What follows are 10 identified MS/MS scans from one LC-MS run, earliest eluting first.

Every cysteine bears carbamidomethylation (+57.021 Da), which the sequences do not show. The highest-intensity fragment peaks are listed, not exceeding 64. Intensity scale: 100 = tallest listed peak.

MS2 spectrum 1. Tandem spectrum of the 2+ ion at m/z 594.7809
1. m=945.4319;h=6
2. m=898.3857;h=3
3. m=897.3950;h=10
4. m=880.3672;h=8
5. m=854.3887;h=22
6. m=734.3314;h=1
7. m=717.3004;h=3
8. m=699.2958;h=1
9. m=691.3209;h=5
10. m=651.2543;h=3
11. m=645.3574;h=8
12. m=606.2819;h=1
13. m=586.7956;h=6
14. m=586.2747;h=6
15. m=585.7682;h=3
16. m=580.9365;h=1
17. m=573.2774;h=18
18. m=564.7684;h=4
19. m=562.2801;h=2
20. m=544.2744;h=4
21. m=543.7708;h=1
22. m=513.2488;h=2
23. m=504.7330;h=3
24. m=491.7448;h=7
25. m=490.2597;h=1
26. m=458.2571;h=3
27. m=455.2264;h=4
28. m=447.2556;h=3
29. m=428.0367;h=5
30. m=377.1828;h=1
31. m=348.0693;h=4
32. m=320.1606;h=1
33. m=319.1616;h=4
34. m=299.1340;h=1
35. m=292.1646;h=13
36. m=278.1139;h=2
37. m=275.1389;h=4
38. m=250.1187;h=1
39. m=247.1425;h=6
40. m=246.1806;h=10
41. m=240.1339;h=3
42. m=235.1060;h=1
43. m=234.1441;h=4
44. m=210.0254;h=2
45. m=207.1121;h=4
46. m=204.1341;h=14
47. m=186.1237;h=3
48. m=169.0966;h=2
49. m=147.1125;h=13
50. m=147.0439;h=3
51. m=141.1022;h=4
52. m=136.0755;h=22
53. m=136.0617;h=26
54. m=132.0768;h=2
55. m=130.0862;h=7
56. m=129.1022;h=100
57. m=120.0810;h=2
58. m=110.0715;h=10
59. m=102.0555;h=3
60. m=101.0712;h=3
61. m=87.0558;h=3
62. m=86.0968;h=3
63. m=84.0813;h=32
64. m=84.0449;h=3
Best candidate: [Carbamyl]-YKYEDKDGK
Estimated probability: 0.90
Also possible: YKYEDK[Carbamyl]DGK 0.05
Calculated monoisotopic mass: 1187.5459 Da
Precursor error: +1.2 ppm
Fragment matches, assuming the first:
  147.1125 y(1) +K
  204.1341 y(2) +G
  319.1616 y(3) +D
  447.2556 y(4) +K
  562.2801 y(5) +D
  691.3209 y(6) +E
  854.3887 y(7) +Y
  491.7448 y(8)^2+ +K
  129.1022 y(1)-H2O
  130.0862 y(1)-NH3
  186.1237 y(2)-H2O
  544.2744 y(5)-H2O
  585.7682 p-H2O^2+
  84.0449 immonium E-H2O
  84.0813 immonium K-NH3
  102.0555 immonium E
  136.0755 immonium Y

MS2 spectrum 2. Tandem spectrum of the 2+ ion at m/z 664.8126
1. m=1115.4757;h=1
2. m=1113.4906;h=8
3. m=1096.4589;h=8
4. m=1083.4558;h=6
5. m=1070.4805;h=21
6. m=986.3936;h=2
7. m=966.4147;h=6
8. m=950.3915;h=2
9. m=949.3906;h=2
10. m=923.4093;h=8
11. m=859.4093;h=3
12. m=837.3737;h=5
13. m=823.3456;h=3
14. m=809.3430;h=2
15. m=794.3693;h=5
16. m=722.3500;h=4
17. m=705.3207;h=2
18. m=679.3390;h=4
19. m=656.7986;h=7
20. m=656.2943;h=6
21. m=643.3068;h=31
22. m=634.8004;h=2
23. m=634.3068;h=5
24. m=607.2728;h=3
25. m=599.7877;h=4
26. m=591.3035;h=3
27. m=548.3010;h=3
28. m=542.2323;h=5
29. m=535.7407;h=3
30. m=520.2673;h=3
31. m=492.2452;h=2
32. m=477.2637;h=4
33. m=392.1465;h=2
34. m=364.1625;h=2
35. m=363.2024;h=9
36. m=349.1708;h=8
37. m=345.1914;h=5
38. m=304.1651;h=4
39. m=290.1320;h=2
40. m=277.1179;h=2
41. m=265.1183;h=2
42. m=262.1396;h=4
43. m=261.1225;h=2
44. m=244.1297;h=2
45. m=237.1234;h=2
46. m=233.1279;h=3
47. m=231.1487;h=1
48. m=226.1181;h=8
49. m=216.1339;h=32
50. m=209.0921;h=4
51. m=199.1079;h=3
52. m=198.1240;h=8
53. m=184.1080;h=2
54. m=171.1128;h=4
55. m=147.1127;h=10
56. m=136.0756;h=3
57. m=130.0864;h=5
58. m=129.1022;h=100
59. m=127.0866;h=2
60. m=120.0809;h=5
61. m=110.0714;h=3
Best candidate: SKFEDMAK[Carbamyl]SDK
Estimated probability: 0.99
Calculated monoisotopic mass: 1327.6078 Da
Precursor error: +2.1 ppm
Organism: Homo sapiens
Fragment matches:
  147.1127 y(1) +K
  262.1396 y(2) +D
  349.1708 y(3) +S
  520.2673 y(4) +K[Carbamyl]
  591.3035 y(5) +A
  722.3500 y(6) +M
  837.3737 y(7) +D
  966.4147 y(8) +E
  1113.4906 y(9) +F
  216.1339 b(2) +SK
  363.2024 b(3) +F
  492.2452 b(4) +E
  607.2728 b(5) +D
  809.3430 b(7) +MA
  129.1022 y(1)-H2O
  130.0864 y(1)-NH3
  244.1297 y(2)-H2O
  705.3207 y(6)-NH3
  949.3906 y(8)-NH3
  1096.4589 y(9)-NH3
  198.1240 b(2)-H2O
  199.1079 b(2)-NH3
  345.1914 b(3)-H2O
  656.2943 p-NH3^2+
  392.1465 internal-FED
  120.0809 immonium F
  656.7986 p-NH3^2+ isotope
  950.3915 y(8)-NH3 isotope

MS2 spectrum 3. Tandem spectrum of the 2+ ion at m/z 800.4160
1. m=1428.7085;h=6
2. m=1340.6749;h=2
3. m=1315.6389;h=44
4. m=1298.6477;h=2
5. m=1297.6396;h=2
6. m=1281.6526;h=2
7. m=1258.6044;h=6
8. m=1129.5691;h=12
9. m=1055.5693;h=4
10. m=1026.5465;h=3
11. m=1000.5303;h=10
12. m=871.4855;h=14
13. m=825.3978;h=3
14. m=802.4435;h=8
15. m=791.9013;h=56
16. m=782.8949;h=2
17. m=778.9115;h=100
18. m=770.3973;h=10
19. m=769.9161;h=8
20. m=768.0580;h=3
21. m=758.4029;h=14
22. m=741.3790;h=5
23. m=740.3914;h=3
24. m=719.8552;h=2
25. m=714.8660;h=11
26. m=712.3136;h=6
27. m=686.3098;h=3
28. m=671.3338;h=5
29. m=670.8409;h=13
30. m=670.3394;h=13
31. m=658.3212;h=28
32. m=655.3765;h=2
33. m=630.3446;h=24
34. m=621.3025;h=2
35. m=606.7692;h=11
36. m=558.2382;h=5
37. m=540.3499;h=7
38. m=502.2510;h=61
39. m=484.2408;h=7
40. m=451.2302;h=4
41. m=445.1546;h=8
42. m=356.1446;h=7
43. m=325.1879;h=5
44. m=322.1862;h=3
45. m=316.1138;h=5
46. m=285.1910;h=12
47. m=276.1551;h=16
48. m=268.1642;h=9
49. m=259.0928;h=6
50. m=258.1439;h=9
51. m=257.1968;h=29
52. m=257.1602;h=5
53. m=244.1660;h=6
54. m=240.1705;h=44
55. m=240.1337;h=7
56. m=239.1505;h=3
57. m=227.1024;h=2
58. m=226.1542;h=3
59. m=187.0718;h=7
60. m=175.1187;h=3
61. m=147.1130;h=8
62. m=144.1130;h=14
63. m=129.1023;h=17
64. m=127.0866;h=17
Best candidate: [Carbamyl]-KIGEEEIQKPEEK
Estimated probability: 0.99
Calculated monoisotopic mass: 1598.8152 Da
Precursor error: +1.4 ppm
Organism: Homo sapiens
Fragment matches:
  147.1130 y(1) +K
  276.1551 y(2) +E
  502.2510 y(4) +PE
  630.3446 y(5) +K
  758.4029 y(6) +Q
  871.4855 y(7) +I
  1000.5303 y(8) +E
  1129.5691 y(9) +E
  1258.6044 y(10) +E
  1315.6389 y(11) +G
  658.3212 y(11)^2+
  1428.7085 y(12) +I
  714.8660 y(12)^2+
  285.1910 b(2) +[Carbamyl]-KI
  129.1023 y(1)-H2O
  258.1439 y(2)-H2O
  484.2408 y(4)-H2O
  740.3914 y(6)-H2O
  741.3790 y(6)-NH3
  621.3025 y(10)-NH3^2+
  1297.6396 y(11)-H2O
  268.1642 b(2)-NH3
  325.1879 b(3)-NH3
  712.3136 b(6)-NH3
  825.3978 b(7)-NH3
  144.1130 a(1)
  257.1968 a(2)
  791.9013 p-NH3^2+
  187.0718 internal-GE
  226.1542 internal-KP
  227.1024 internal-PE
  257.1602 internal-QK
  259.0928 internal-EE
  316.1138 internal-GEE
  356.1446 internal-PEE
  445.1546 internal-GEEE
  1298.6477 y(11)-H2O isotope

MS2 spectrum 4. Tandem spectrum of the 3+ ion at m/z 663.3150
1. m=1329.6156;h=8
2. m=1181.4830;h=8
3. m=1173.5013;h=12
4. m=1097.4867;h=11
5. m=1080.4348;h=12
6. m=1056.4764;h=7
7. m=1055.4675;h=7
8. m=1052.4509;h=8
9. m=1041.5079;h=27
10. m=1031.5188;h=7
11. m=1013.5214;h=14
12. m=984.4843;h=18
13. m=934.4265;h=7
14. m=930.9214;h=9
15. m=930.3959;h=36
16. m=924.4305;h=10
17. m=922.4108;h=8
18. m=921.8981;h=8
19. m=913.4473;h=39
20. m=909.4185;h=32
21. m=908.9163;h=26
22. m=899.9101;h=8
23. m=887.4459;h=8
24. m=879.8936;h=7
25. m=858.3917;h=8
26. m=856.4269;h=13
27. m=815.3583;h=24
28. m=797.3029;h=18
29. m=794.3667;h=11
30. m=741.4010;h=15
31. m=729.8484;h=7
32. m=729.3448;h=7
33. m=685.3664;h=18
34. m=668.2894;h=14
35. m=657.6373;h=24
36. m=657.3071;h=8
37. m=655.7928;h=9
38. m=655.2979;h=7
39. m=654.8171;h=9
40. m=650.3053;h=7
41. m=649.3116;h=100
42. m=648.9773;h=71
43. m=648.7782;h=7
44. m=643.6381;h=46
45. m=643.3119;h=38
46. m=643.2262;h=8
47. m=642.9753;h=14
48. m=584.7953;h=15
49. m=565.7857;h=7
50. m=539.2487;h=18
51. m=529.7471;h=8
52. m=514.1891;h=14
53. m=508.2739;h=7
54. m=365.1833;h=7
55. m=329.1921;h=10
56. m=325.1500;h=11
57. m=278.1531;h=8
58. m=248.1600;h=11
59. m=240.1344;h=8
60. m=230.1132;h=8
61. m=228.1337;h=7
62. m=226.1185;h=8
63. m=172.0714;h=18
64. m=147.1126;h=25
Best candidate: [Carbamyl]-KTEEKGVDKDFESSSMK
Estimated probability: 0.99
Calculated monoisotopic mass: 1986.9204 Da
Precursor error: +1.4 ppm
Organism: Homo sapiens
Fragment matches:
  147.1126 y(1) +K
  278.1531 y(2) +M
  365.1833 y(3) +S
  539.2487 y(5) +SS
  668.2894 y(6) +E
  815.3583 y(7) +F
  930.3959 y(8) +D
  529.7471 y(9)^2+ +K
  1173.5013 y(10) +D
  1329.6156 y(12) +GV
  729.3448 y(13)^2+ +K
  858.3917 y(15)^2+ +EE
  908.9163 y(16)^2+ +T
  899.9101 y(16)-H2O^2+
  1041.5079 b(9)-NH3
  657.3071 p-H2O^3+
  657.6373 p-NH3^3+
  729.8484 y(13)^2+ isotope
  909.4185 y(16)^2+ isotope

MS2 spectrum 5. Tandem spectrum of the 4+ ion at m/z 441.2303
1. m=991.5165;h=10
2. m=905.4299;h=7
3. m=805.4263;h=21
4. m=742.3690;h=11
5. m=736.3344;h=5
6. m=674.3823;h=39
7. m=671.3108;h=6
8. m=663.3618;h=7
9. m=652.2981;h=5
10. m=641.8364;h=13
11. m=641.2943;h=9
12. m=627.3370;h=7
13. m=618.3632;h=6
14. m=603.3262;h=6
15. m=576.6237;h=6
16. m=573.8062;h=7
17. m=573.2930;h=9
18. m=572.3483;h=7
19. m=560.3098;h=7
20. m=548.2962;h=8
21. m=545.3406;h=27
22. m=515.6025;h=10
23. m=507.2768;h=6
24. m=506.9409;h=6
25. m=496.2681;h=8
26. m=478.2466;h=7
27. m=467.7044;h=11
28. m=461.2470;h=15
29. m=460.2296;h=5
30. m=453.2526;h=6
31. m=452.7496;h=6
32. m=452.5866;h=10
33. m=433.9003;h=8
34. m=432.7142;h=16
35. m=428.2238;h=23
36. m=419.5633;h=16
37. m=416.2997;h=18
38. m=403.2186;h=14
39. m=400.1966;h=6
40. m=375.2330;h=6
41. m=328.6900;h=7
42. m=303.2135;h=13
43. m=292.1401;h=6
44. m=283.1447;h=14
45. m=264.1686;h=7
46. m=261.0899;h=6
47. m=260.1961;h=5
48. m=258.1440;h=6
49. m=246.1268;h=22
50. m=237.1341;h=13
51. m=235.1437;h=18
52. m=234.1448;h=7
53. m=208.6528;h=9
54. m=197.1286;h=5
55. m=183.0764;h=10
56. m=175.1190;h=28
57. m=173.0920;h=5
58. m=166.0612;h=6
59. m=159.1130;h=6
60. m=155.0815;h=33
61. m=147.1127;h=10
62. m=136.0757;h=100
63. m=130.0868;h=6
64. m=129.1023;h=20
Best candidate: [Carbamyl]-EAYVHKSVMEELKR
Estimated probability: 0.99
Calculated monoisotopic mass: 1760.8880 Da
Precursor error: +2.3 ppm
Fragment matches:
  175.1190 y(1) +R
  303.2135 y(2) +K
  416.2997 y(3) +L
  208.6528 y(3)^2+
  545.3406 y(4) +E
  674.3823 y(5) +E
  805.4263 y(6) +M
  403.2186 y(6)^2+
  452.7496 y(7)^2+ +V
  991.5165 y(8) +S
  496.2681 y(8)^2+
  560.3098 y(9)^2+ +K
  419.5633 y(10)^3+ +H
  452.5866 y(11)^3+ +V
  506.9409 y(12)^3+ +Y
  264.1686 y(4)-H2O^2+
  328.6900 y(5)-H2O^2+
  237.1341 internal-VH
  261.0899 internal-ME
  400.1966 internal-YVH
  136.0757 immonium Y
  453.2526 y(7)^2+ isotope
  507.2768 y(12)^3+ isotope

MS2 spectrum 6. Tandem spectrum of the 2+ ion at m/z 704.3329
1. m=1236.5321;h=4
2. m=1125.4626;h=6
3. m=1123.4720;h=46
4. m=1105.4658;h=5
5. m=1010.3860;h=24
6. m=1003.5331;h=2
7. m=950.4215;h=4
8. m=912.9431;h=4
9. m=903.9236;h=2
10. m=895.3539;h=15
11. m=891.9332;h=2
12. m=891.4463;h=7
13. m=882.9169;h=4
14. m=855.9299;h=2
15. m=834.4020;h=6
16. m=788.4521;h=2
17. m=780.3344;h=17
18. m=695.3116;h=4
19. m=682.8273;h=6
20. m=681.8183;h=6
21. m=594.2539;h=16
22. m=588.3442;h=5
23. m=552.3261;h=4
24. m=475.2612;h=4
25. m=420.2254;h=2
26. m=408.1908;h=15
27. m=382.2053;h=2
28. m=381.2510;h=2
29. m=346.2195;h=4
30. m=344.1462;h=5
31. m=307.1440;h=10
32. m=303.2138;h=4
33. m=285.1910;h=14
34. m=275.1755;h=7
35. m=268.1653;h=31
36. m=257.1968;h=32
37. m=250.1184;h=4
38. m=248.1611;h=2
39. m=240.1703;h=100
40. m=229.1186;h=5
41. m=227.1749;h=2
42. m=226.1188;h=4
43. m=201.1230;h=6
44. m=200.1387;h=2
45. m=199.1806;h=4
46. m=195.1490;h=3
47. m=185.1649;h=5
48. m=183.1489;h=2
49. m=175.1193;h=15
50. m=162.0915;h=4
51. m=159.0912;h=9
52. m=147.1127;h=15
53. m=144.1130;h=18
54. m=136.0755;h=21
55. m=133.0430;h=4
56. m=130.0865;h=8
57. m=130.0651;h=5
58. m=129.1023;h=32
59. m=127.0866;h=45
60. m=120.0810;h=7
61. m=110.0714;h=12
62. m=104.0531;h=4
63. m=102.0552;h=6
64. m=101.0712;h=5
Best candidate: [Carbamyl]-KILDDWGETCK
Estimated probability: 0.85
Also possible: K[Carbamyl]ILDDWGETCK 0.15
Calculated monoisotopic mass: 1406.6500 Da
Precursor error: +0.9 ppm
Organism: Homo sapiens
Fragment matches, assuming the first:
  147.1127 y(1) +K
  307.1440 y(2) +C
  408.1908 y(3) +T
  594.2539 y(5) +GE
  780.3344 y(6) +W
  895.3539 y(7) +D
  1010.3860 y(8) +D
  1123.4720 y(9) +L
  285.1910 b(2) +[Carbamyl]-KI
  129.1023 y(1)-H2O
  130.0865 y(1)-NH3
  1105.4658 y(9)-H2O
  268.1653 b(2)-NH3
  381.2510 b(3)-NH3
  144.1130 a(1)
  257.1968 a(2)
  199.1806 internal-IL-CO
  201.1230 internal-LD-CO
  227.1749 internal-IL
  229.1186 internal-LD
  344.1462 internal-LDD
  102.0552 immonium E
  133.0430 immonium C(cam)
  159.0912 immonium W

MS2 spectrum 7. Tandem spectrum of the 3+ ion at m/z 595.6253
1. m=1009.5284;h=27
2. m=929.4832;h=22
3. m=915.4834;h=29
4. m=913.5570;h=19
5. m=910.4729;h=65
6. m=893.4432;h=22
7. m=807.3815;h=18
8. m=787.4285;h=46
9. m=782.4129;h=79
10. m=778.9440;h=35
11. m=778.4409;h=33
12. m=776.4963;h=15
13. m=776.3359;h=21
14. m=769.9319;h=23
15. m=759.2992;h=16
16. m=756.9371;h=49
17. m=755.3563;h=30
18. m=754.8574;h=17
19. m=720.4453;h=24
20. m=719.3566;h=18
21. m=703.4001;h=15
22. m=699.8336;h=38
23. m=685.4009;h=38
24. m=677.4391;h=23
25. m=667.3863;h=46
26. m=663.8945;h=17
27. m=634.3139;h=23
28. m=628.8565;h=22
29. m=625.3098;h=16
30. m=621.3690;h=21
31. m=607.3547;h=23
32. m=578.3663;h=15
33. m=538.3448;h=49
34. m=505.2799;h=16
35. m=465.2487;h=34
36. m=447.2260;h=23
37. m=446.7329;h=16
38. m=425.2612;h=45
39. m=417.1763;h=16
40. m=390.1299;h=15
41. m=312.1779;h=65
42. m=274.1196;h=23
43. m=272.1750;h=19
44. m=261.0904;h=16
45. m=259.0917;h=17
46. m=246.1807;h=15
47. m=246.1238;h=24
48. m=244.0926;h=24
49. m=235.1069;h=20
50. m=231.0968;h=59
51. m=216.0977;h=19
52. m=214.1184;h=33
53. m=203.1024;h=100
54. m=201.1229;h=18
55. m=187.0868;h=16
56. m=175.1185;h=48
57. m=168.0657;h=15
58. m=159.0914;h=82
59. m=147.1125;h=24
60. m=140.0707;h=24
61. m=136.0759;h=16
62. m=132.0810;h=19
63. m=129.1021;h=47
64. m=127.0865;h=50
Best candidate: [Carbamyl]-KSQMEEVQDELIHR
Estimated probability: 0.99
Calculated monoisotopic mass: 1783.8523 Da
Precursor error: +1.0 ppm
Organism: Homo sapiens
Fragment matches:
  175.1185 y(1) +R
  312.1779 y(2) +H
  425.2612 y(3) +I
  538.3448 y(4) +L
  667.3863 y(5) +E
  782.4129 y(6) +D
  910.4729 y(7) +Q
  634.3139 y(10)^2+ +EEV
  699.8336 y(11)^2+ +M
  807.3815 y(13)^2+ +SQ
  893.4432 y(7)-NH3
  446.7329 y(7)-H2O^2+
  447.2260 y(7)-NH3^2+
  625.3098 y(10)-H2O^2+
  754.8574 y(12)-H2O^2+
  755.3563 y(12)-NH3^2+
  759.2992 b(6)-NH3
  390.1299 internal-MEE

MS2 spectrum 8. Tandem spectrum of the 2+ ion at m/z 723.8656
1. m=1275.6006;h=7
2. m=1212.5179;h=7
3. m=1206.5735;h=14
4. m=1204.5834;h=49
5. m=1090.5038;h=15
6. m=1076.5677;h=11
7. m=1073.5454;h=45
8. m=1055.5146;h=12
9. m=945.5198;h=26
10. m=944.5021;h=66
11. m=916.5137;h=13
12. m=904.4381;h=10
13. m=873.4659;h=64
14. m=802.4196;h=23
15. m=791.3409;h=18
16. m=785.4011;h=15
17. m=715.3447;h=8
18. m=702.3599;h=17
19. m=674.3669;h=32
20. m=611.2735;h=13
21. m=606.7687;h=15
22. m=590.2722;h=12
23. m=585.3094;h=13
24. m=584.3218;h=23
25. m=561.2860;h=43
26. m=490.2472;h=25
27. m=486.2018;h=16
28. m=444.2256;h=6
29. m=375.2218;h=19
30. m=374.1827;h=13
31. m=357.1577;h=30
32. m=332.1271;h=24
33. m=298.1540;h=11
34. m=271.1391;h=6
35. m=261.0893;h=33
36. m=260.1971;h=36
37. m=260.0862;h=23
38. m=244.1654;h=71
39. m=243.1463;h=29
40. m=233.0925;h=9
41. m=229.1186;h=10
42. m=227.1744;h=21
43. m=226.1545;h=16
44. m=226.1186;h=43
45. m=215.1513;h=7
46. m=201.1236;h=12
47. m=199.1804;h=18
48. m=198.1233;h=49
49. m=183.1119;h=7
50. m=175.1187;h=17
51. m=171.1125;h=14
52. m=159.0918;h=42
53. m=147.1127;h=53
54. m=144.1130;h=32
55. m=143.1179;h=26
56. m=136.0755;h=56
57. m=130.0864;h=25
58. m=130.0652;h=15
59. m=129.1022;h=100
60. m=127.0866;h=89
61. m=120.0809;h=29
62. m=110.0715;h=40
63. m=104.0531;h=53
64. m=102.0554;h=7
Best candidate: [Carbamyl]-KAMEAAQLADDLK
Estimated probability: 0.99
Calculated monoisotopic mass: 1445.7184 Da
Precursor error: -1.2 ppm
Organism: Homo sapiens
Fragment matches:
  147.1127 y(1) +K
  260.1971 y(2) +L
  375.2218 y(3) +D
  490.2472 y(4) +D
  561.2860 y(5) +A
  674.3669 y(6) +L
  802.4196 y(7) +Q
  873.4659 y(8) +A
  944.5021 y(9) +A
  1073.5454 y(10) +E
  1204.5834 y(11) +M
  1275.6006 y(12) +A
  243.1463 b(2) +[Carbamyl]-KA
  374.1827 b(3) +M
  129.1022 y(1)-H2O
  130.0864 y(1)-NH3
  785.4011 y(7)-NH3
  226.1186 b(2)-NH3
  357.1577 b(3)-NH3
  486.2018 b(4)-NH3
  144.1130 a(1)
  215.1513 a(2)
  715.3447 p-NH3^2+
  201.1236 internal-DL-CO
  229.1186 internal-DL
  233.0925 internal-ME-CO
  261.0893 internal-ME
  271.1391 internal-AAQ
  332.1271 internal-AME
  102.0554 immonium E
  104.0531 immonium M

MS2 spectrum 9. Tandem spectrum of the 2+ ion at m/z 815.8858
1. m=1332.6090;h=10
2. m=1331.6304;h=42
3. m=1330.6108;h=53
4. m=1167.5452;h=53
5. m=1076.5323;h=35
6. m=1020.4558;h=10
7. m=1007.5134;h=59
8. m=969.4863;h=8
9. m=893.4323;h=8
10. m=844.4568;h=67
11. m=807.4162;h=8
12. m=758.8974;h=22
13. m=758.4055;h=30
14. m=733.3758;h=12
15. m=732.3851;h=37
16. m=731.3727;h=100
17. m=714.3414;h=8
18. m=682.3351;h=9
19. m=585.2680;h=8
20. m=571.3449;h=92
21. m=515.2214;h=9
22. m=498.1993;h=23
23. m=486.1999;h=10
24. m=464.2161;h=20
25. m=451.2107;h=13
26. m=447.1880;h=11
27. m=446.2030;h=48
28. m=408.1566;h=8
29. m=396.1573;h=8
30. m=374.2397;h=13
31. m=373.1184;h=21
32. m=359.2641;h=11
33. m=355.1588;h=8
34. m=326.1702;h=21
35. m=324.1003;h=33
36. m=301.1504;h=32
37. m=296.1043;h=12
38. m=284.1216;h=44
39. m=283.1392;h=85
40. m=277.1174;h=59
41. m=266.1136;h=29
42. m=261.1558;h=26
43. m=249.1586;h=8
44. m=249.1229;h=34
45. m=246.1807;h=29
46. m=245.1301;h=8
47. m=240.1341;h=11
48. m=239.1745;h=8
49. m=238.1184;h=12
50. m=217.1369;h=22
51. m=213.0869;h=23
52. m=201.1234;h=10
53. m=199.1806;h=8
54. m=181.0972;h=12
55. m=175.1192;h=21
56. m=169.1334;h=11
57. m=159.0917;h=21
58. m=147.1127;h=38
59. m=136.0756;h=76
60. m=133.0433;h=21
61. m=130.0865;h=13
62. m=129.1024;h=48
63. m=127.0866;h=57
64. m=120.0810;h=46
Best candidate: [Carbamyl]-EKYCYICPDIVK
Estimated probability: 0.99
Calculated monoisotopic mass: 1629.7531 Da
Precursor error: +2.4 ppm
Fragment matches:
  147.1127 y(1) +K
  246.1807 y(2) +V
  359.2641 y(3) +I
  571.3449 y(5) +PD
  731.3727 y(6) +C
  844.4568 y(7) +I
  1007.5134 y(8) +Y
  1167.5452 y(9) +C
  1330.6108 y(10) +Y
  301.1504 b(2) +[Carbamyl]-EK
  464.2161 b(3) +Y
  129.1024 y(1)-H2O
  130.0865 y(1)-NH3
  714.3414 y(6)-NH3
  283.1392 b(2)-H2O
  284.1216 b(2)-NH3
  446.2030 b(3)-H2O
  447.1880 b(3)-NH3
  213.0869 internal-PD
  296.1043 internal-YC-CO
  324.1003 internal-YC
  326.1702 internal-PDI
  373.1184 internal-CPD
  486.1999 internal-ICPD
  133.0433 immonium C(cam)
  136.0756 immonium Y

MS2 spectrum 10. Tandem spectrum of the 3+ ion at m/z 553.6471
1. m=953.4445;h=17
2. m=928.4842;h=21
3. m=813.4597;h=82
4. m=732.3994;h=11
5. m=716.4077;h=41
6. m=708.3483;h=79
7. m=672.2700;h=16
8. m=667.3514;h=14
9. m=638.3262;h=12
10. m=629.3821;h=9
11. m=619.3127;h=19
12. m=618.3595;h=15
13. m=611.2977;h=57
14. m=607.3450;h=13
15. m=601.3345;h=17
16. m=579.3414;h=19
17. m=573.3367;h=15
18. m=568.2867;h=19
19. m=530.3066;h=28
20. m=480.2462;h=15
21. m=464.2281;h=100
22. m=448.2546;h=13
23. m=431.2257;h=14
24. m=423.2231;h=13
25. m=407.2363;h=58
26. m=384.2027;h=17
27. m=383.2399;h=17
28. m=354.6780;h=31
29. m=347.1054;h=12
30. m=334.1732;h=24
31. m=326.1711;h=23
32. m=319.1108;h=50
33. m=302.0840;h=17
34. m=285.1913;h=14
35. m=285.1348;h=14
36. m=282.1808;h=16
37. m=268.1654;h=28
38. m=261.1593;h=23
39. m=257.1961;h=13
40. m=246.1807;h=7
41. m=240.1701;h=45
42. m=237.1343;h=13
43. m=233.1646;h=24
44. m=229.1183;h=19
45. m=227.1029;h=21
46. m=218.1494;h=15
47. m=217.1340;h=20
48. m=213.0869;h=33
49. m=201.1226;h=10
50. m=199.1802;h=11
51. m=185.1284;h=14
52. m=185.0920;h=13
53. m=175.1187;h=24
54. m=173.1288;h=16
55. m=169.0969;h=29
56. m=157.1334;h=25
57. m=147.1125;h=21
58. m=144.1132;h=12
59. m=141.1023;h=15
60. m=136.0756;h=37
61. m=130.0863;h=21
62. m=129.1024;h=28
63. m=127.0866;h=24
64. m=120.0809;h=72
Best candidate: [Carbamyl]-KLYGLLDPSVFHVK
Estimated probability: 0.99
Calculated monoisotopic mass: 1657.9192 Da
Precursor error: +0.2 ppm
Organism: Homo sapiens
Fragment matches:
  147.1125 y(1) +K
  246.1807 y(2) +V
  383.2399 y(3) +H
  530.3066 y(4) +F
  629.3821 y(5) +V
  716.4077 y(6) +S
  813.4597 y(7) +P
  407.2363 y(7)^2+
  928.4842 y(8) +D
  285.1913 b(2) +[Carbamyl]-KL
  448.2546 b(3) +Y
  618.3595 b(5) +GL
  129.1024 y(1)-H2O
  130.0863 y(1)-NH3
  268.1654 b(2)-NH3
  431.2257 b(3)-NH3
  601.3345 b(5)-NH3
  144.1132 a(1)
  257.1961 a(2)
  326.1711 internal-LDP
  334.1732 internal-LYG
  384.2027 internal-VFH
  568.2867 internal-PSVFH
  667.3514 internal-PSVFHV
  120.0809 immonium F
  136.0756 immonium Y

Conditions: This sample is of Homo sapiens origin. Sample conditions: strain: LoVo. Enzyme: trypsin. Fragmentation was carried out by HCD.